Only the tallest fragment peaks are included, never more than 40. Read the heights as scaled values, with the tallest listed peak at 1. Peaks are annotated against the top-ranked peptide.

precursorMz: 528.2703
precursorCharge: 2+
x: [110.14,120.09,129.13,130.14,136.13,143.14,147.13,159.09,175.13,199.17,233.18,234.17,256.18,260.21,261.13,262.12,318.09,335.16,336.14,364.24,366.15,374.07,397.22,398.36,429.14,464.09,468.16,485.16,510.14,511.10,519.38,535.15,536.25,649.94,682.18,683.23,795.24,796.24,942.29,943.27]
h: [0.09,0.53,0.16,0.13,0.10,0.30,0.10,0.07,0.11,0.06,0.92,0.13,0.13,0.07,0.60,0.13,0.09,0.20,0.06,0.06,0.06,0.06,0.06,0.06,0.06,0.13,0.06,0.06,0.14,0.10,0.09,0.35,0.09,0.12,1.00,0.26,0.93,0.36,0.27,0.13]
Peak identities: 682.18 -> y5, 795.24 -> y6, 233.18 -> a2, 261.13 -> b2, 120.09 -> Imm-F, 796.24 -> y6 M+1, 535.15 -> y4, 942.29 -> y7, 683.23 -> y5 M+1, 335.16 -> y2, 943.27 -> y7 M+1, 464.09 -> y3, 175.13 -> y1, 318.09 -> y2-NH3, 519.38 -> parent-H2O^2, 536.25 -> y4 M+1, 374.07 -> b3, 398.36 -> y6^2
Plausible peptides:
* IFIFAEC(+57.02)R (prob. 0.99)
Modifications: carbamidomethylation on C7 | Formula: C49H74N12O12S | Calculated mass: 1054.5270 Da | Neutral mass: 1054.526 Da | Stretches of unproven order: none

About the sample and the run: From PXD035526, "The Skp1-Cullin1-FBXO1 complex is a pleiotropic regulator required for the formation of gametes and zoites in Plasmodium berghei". Organism(s): Plasmodium berghei anka. Sample details: strain: ANKA; extract: anti-HA co-immunoprecipitation. MS2 resolution: low (0.5 m/z tolerance).